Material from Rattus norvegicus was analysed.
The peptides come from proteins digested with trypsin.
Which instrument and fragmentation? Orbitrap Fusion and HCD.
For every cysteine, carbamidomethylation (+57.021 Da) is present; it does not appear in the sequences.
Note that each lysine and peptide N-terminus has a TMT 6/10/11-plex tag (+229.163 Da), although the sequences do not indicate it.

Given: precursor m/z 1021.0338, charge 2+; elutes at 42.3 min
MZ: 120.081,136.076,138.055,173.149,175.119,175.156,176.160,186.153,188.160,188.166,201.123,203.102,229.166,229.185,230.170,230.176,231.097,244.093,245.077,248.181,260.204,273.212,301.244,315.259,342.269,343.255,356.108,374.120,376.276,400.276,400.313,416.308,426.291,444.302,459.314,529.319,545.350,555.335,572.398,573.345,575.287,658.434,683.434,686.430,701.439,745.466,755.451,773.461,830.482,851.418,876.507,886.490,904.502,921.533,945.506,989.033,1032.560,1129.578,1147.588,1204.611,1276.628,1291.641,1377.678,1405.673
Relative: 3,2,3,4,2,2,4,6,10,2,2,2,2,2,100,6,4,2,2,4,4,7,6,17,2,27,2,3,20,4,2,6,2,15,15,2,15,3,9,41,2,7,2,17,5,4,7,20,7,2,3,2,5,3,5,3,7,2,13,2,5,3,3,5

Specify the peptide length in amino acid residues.
Number of residues: 13.

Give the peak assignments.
{"376.276": "y1", "343.255": "b1", "444.302": "b2", "573.345": "b3", "686.430": "b4", "773.461": "b5", "904.502": "b6", "1032.560": "b7", "1147.588": "b8", "1276.628": "b9", "1405.673": "b10", "459.314": "y2-CH4SO", "572.398": "y3-CH4SO", "701.439": "y4-CH4SO", "830.482": "y5-CH4SO", "945.506": "y6-CH4SO", "1204.611": "y8-CH4SO", "1291.641": "y9-CH4SO", "426.291": "b2-H2O", "555.335": "b3-H2O", "755.451": "b5-H2O", "886.490": "b6-H2O", "1129.578": "b8-H2O", "315.259": "a1", "416.308": "a2", "545.350": "a3", "658.434": "a4", "745.466": "a5", "876.507": "a6", "1377.678": "a10", "989.033": "parent-CH4SO²⁺", "201.123": "LS internal", "203.102": "TE-CO internal", "231.097": "TE internal", "244.093": "QD internal", "245.077": "DE internal", "356.108": "DEE-H2O internal", "374.120": "DEE internal", "230.170": "tag ion"}

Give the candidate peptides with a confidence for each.
  LTELSMQDEELM[Oxidation]K (prob. 0.99)

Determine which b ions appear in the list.
b1, b2, b3, b4, b5, b6, b7, b8, b9 and b10.

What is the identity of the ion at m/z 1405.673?
It is b10 at m/z 1405.673: the first 10 residues (LTELSMQDEE), charge 1+.

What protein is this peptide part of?
Mitochondrial import inner membrane translocase subunit Tim10 (Timm10, P62074), residues 69 to 81.